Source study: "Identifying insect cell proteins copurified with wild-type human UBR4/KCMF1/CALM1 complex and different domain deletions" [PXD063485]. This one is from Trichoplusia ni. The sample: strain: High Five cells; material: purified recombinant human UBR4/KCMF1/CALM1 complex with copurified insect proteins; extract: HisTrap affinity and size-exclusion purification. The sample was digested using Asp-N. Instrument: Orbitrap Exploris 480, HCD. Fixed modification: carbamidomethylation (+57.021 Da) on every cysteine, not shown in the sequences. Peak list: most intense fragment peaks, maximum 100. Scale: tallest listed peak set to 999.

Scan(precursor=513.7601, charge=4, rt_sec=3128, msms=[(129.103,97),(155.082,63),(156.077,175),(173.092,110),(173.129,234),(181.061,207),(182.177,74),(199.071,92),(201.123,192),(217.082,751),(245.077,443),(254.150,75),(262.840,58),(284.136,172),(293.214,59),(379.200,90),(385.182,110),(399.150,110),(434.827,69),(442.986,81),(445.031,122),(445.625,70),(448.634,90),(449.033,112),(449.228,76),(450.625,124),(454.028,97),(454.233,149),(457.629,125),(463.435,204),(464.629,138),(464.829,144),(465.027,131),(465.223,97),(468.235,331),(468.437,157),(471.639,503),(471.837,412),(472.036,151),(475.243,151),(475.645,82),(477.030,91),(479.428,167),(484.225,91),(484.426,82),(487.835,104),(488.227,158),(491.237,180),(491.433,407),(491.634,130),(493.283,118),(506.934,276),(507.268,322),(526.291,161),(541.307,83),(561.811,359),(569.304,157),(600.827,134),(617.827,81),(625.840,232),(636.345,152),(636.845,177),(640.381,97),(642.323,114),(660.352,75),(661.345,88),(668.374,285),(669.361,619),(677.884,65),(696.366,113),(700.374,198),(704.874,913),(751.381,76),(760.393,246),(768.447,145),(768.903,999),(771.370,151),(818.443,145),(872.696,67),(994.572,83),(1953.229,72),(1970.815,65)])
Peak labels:
  156.08 y1+
  217.08 a2+
  245.08 b2+
  284.14 y2+
  399.15 b4-H2O+
  526.29 y9++
  561.81 y10++
  625.84 y11++
  660.35 y12-H2O++
  669.36 y12++
  696.37 y13-NH3++
  704.87 y13++
  760.39 y14-NH3++
  768.90 y14++
  818.44 y15++
Sequence: DEATVQASQAALERARAQH - 99%
Mods: none; Calculated mass: 2051.0144 Da; Mass error: -1.5 ppm; Intensity explained: 37%; Bonds covered: 10 of 18; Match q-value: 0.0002; Protein: Centrosomin isoform X1 (LOC113501081, A0A7E5WBV2); Order not fixed by the main ion series: D1-E2, A3-T4, A11-A17